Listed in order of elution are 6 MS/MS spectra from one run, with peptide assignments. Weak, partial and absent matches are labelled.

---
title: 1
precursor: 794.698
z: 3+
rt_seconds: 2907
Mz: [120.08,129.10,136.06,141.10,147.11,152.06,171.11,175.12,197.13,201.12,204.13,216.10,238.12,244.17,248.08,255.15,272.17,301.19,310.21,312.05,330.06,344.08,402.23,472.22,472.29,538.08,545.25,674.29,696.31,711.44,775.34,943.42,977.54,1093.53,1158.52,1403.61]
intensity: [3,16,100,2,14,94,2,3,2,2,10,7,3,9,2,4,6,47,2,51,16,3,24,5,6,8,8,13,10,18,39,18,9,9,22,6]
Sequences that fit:
#1 SRWDETPASQMGGST[Phospho]PVLTPGK (65%)
#2 SRWDETPASQMGGS[Phospho]TPVLTPGK (30%)
Same sequence; the site is what is uncertain.
Peak annotations (best match):
  129.10 y1-H2O
  147.11 y1
  204.13 y2
  301.19 y3
  310.21 int(PVL)
  402.23 y4
  472.22 b8²⁺
  545.25 b4
  674.29 b5
  711.44 y7
  775.34 b6
  943.42 b8
  1093.53 y11
  1158.52 b10
  1403.61 b13

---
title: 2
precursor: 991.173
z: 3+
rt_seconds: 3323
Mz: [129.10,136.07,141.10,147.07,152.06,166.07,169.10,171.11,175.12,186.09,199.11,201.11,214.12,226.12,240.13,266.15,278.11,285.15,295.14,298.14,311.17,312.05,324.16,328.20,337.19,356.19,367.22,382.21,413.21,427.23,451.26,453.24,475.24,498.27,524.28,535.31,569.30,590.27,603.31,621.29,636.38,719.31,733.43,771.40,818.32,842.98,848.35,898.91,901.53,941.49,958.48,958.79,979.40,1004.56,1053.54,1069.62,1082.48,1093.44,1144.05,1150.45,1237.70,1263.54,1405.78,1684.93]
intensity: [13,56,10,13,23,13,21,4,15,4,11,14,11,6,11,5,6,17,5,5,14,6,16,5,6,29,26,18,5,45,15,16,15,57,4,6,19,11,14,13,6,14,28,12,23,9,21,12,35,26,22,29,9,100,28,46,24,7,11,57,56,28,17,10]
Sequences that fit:
#1 AAAAAAAAPAEPPEPLS[Phospho]PAPAPAPAPPGPLPR (90%)
PTMs: phosphorylation on S17
Elemental formula: C132H208N35O41P
Bonds covered: 14 of 31
Peak annotations:
  141.10 int(AP-CO)
  169.10 int(AP)
  175.12 y1
  214.12 b3
  240.13 int(AAP)
  266.15 int(PAP)
  285.15 b4
  298.14 int(PAE)
  311.17 int(AAAP)
  324.16 int(EPP)
  328.20 a5
  337.19 int(PAPA)
  356.19 b5
  367.22 y7²⁺
  427.23 b6
  451.26 y9²⁺
  498.27 b7
  535.31 y11²⁺
  569.30 b8
  621.29 int(PAEPPE)
  636.38 y6
  733.43 y7
  842.98 y18-H3PO4²⁺
  901.53 y9
  1004.56 y21-H3PO4²⁺
  1053.54 y21²⁺
  1069.62 y11
  1237.70 y13
  1405.78 y15

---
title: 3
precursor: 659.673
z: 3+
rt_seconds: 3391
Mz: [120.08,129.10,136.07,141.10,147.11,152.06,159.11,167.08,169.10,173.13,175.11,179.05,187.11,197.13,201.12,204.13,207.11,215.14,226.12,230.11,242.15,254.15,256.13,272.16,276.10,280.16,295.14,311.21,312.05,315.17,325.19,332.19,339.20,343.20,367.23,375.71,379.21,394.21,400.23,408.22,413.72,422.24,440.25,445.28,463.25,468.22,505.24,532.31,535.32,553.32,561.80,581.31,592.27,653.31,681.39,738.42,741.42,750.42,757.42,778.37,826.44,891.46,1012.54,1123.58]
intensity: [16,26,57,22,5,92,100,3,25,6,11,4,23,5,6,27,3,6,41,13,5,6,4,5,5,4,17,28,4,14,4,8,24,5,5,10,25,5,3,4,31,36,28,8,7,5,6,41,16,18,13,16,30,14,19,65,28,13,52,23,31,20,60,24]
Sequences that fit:
#1 SVPAGLTLQSVS[Phospho]PQSLQGK (99%)
PTMs: phosphorylation on S12
Elemental formula: C82H142N23O31P
Bonds covered: 7 of 18
Peak annotations:
  129.10 y1-H2O
  147.11 y1
  159.11 a2
  169.10 b2-H2O
  187.11 b2
  204.13 y2
  226.12 int(PAG)
  242.15 int(AGL)
  254.15 int(GLT-H2O)
  272.16 int(GLT)
  315.17 y3-NH3
  325.19 int(VPAG)
  332.19 y3
  339.20 int(PAGL)
  343.20 int(TLQ)
  379.21 y7²⁺
  394.21 b5-H2O
  413.72 y8-H3PO4²⁺
  440.25 int(PAGLT)
  445.28 y4
  463.25 y9-H3PO4²⁺
  532.31 y5
  757.42 y7
  826.44 y8-H3PO4
  1012.54 y10-H3PO4

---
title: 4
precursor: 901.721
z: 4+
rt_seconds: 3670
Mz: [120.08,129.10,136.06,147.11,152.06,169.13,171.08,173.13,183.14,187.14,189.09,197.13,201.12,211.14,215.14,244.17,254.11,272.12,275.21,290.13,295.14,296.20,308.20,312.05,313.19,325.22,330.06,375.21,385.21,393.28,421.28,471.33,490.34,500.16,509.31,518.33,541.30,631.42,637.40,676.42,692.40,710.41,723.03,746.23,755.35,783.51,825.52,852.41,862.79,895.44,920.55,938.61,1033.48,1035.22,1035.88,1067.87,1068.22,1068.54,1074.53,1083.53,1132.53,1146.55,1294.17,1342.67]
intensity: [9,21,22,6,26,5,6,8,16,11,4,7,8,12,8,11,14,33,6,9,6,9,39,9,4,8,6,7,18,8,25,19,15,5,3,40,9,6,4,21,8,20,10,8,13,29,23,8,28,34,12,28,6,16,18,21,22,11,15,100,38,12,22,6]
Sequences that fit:
#1 TSTLPPLPLPPLLPGDDDMDS[Phospho]PKETLPSKPVKK (90%)
PTMs: phosphorylation on S21
Elemental formula: C159H264N37O53PS
Bonds covered: 11 of 32
Peak annotations:
  129.10 y1-H2O
  147.11 y1
  171.08 b2-H2O
  189.09 b2
  272.12 b3-H2O
  275.21 y2
  290.13 b3
  308.20 int(LPP)
  313.19 int(PSK)
  325.22 int(KPV)
  385.21 b4-H2O
  421.28 int(LPPL)
  471.33 y4
  500.16 int(PGDDD)
  509.31 int(PSKPV)
  518.33 int(PPLPL)
  631.42 int(PLPPLL)
  637.40 int(PSKPVK)
  676.42 y12²⁺
  692.40 b7-H2O
  710.41 b7
  755.35 y20³⁺
  783.51 y7
  895.44 y24³⁺
  1067.87 y29³⁺
  1083.53 y20-H3PO4²⁺
  1132.53 y20²⁺
  1342.67 y24²⁺

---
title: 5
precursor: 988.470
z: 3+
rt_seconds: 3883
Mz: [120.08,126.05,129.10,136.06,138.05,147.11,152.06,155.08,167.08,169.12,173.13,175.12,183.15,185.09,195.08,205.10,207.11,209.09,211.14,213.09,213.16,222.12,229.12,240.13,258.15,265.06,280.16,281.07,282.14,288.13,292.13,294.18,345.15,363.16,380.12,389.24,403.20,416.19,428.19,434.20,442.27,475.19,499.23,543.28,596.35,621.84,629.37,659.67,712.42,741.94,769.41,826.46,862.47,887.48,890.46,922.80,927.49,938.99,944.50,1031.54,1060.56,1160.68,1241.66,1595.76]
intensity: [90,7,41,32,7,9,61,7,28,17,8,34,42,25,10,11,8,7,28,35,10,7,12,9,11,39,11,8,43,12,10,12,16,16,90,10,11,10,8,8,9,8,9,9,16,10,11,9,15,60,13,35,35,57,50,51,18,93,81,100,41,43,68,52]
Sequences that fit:
#1 ASFGATGGPPAHLLT[Phospho]PS[Phospho]PLSGPGGSSLLEK (70%)
#2 ASFGAT[Phospho]GGPPAHLLTPS[Phospho]PLSGPGGSSLLEK (10%)
#3 ASFGAT[Phospho]GGPPAHLLT[Phospho]PSPLSGPGGSSLLEK (5%)
Same sequence; the site is what is uncertain.
Peak annotations (best match):
  120.08 immonium F
  129.10 y1-H2O
  147.11 y1
  258.15 y2-H2O
  288.13 b3-H2O
  292.13 int(SFG)
  345.15 b4-H2O
  363.16 b4
  389.24 y3
  416.19 b5-H2O
  434.20 b5
  629.37 int(PPAHLL)
  887.48 y9
  944.50 y10
  1031.54 y11
  1241.66 y13

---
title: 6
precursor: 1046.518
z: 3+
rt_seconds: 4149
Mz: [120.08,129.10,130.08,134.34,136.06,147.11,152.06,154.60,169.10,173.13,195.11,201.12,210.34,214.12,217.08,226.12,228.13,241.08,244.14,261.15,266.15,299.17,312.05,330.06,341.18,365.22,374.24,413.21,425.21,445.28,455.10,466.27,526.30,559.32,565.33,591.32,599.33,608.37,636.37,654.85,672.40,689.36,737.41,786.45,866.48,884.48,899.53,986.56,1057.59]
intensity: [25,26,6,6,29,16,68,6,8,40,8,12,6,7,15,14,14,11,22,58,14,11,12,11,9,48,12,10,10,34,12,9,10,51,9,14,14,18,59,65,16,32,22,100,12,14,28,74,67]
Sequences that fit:
#1 TVPPAVTGITFLSGGQS[Phospho]EEEASINLNAINK (30%)
#2 TVPPAVTGITFLS[Phospho]GGQSEEEASINLNAINK (20%)
#3 TVPPAVTGIT[Phospho]FLSGGQSEEEASINLNAINK (20%)
#4 TVPPAVT[Phospho]GITFLSGGQSEEEASINLNAINK (15%)
Same sequence; the site is what is uncertain.
Peak annotations (best match):
  120.08 immonium F
  129.10 y1-H2O
  147.11 y1
  169.10 int(PA)
  173.13 a2
  195.11 int(PP)
  201.12 b2
  228.13 int(IN)
  261.15 y2
  266.15 int(PPA)
  299.17 int(LNA)
  365.22 int(VPPA)
  374.24 y3
  413.21 int(NLNA)
  445.28 y4
  466.27 b5
  559.32 y5
  565.33 b6
  672.40 y6
  786.45 y7
  899.53 y8
  986.56 y9
  1057.59 y10

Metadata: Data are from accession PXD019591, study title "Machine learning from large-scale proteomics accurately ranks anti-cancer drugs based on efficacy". Organism(s): Homo sapiens. Experimental condition: material: cancer cell line. Proteolysis: trypsin. Mass spectrometer: Q Exactive Plus.